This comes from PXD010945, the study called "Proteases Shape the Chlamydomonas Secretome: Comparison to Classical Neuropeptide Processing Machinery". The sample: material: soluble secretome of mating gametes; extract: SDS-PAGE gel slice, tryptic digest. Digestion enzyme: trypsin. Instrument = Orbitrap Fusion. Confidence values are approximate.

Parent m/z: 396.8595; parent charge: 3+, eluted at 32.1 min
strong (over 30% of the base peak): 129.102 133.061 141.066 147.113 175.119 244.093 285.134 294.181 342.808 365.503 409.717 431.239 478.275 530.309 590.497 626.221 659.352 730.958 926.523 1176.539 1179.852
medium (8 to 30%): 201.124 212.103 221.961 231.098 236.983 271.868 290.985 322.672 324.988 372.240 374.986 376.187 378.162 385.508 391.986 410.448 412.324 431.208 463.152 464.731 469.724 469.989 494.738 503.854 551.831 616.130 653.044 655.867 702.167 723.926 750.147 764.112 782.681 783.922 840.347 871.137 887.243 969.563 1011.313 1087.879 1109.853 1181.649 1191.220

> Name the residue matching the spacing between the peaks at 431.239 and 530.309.
Gap: 99.070 | Match: valine (V) | Residue mass: 99.068

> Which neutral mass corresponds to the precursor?
Neutral mass: 1187.557 Da; formula: (m/z − 1.00728) × 3.

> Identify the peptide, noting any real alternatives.
DQQGTEVHFK [confident, 99%]

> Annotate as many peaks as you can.
y5 at 659.352, y2 at 294.181, y1 at 147.113, y4 at 530.309, y3 at 431.239, b2 at 244.093, y1-18 at 129.102, y8-17^2 at 464.731

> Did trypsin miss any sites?
None.

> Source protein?
Small ubiquitin-related modifier (CHLRE_16g675749v5, A8J3A7), residues 24 to 33.

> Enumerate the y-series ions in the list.
y1, y2, y3, y4 and y5.